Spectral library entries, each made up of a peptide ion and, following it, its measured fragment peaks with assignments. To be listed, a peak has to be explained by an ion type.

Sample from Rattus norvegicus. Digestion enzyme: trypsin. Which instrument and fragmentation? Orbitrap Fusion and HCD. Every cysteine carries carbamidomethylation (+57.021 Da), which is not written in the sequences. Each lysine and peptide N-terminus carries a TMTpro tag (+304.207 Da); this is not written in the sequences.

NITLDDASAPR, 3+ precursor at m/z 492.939
158.093 (52) <y1-NH3>
159.077 (38) <internal-AS>
175.119 (147) <y1>
187.145 (105) <internal-IT-CO>
203.067 (31) <internal-DD-CO>
215.139 (34) <internal-IT>
229.119 (39) <internal-LD>
231.062 (66) <internal-DD>
255.146 (367) <y2-NH3>
272.172 (118) <y2>
305.215 (79) <tag ion>
326.183 (44) <y3-NH3>
343.209 (65) <y3>
344.146 (34) <internal-LDD>
391.263 (88) <a1>
419.258 (1000) <b1>
430.242 (212) <y4>
501.279 (327) <y5>
504.348 (139) <a2>
532.343 (315) <b2>
615.380 (178) <b3-H2O>
616.306 (178) <y6>
633.390 (149) <b3>
713.324 (29) <y7-H2O>
731.333 (199) <y7>
844.417 (92) <y8>
P(correct): 99%

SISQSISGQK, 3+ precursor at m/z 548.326
305.215 (573) <tag ion>
392.247 (492) <b1>
451.321 (1000) <y1>
477.336 (89) <a2>
487.321 (84) <b2-H2O>
505.332 (553) <b2>
562.353 (181) <y2-NH3>
574.353 (170) <b3-H2O>
592.364 (337) <b3>
636.402 (162) <y3>
720.422 (207) <b4>
723.433 (304) <y4>
779.459 (86) <a5>
789.445 (417) <b5-H2O>
807.454 (309) <b5>
P(correct): 99%

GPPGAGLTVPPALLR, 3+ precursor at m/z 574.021
175.120 (161) <y1>
266.151 (102) <internal-PPA>
282.182 (150) <internal-PAL>
305.215 (508) <tag ion>
333.719 (140) <y6^2>
362.237 (480) <b1>
379.235 (107) <internal-PPAL>
569.378 (334) <y5>
613.364 (529) <b4>
649.404 (182) <y6-NH3>
656.406 (128) <a5>
666.432 (1000) <y6>
684.401 (288) <b5>
741.423 (650) <b6>
765.499 (99) <y7>
866.546 (186) <y8>
P(correct): 99%

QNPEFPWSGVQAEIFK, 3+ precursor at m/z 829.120
120.081 (337) <imm(F)>
159.092 (100) <imm(W)>
199.108 (63) <internal-PE-CO>
200.103 (115) <internal-QA>
227.103 (102) <internal-PE>
256.145 (359) <internal-PW-CO>
284.140 (346) <internal-PW>
305.215 (161) <tag ion>
311.136 (78) <internal-QAE-H2O>
329.146 (125) <internal-QAE>
353.161 (77) <internal-PWS-H2O>
371.172 (122) <internal-PWS>
405.279 (80) <a1>
428.194 (95) <internal-PWSG>
433.274 (427) <b1>
451.321 (637) <y1>
519.323 (114) <a2>
527.263 (58) <internal-PWSGV>
547.317 (906) <b2>
598.390 (885) <y2>
655.322 (87) <internal-PWSGVQ>
711.474 (243) <y3>
745.418 (122) <a4>
773.413 (875) <b4>
840.517 (157) <y4>
892.487 (384) <a5>
911.554 (111) <y5>
920.482 (1000) <b5>
P(correct): 99%